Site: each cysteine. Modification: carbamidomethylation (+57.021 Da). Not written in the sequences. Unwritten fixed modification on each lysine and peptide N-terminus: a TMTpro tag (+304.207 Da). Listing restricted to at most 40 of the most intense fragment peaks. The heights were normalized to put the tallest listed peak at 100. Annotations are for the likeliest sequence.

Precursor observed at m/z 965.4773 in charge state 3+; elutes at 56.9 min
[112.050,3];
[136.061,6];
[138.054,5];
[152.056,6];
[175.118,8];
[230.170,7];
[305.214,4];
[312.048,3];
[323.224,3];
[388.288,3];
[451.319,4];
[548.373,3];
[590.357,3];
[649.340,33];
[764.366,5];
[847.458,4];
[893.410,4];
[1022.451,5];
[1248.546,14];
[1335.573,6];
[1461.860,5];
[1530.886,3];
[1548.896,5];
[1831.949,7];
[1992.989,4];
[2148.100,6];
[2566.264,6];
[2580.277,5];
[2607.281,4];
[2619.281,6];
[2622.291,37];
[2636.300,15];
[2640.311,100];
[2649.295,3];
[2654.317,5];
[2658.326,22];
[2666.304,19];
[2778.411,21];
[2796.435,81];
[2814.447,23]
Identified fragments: 175.118 is y1+, 305.214 is intact tag, 590.357 is b2+, 649.340 is y5+, 764.366 is y6+, 847.458 is b4+, 893.410 is y7+, 1022.451 is y8+, 1248.546 is y10+, 1335.573 is y11+, 1461.860 is b7-H3PO4+, 1548.896 is b8-H3PO4+, 2148.100 is b13-H3PO4+
Proposed sequence: ERQES[Phospho]LKSPEEEDQQAFR
Chance of being right: 0.90
Could also be: ERQESLKS[Phospho]PEEEDQQAFR, probability 0.10
Modifications: phosphorylation on S5
Formula: C107[13C]14H195N30[15N]4O45P
Calculated mass: 2893.4104 Da
Matched intensity: 20%
Cleavages seen: 9 of 17
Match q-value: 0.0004
Taxon: Mus musculus
Observed mass: 2893.410 Da
Residues whose order the peaks leave open: E1-R2, Q3-E4, S5-K7, P9-E10, Q14-F17

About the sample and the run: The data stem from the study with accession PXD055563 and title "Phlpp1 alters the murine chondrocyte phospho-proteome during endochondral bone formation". Sample source (organism): Mus musculus. Sample details: material: chondrocytes; extract: phosphopeptide enriched (Fe-NTA); fraction: 07. Proteins were subjected to digestion with trypsin. The experiment used Orbitrap Fusion Lumos as its mass spectrometer.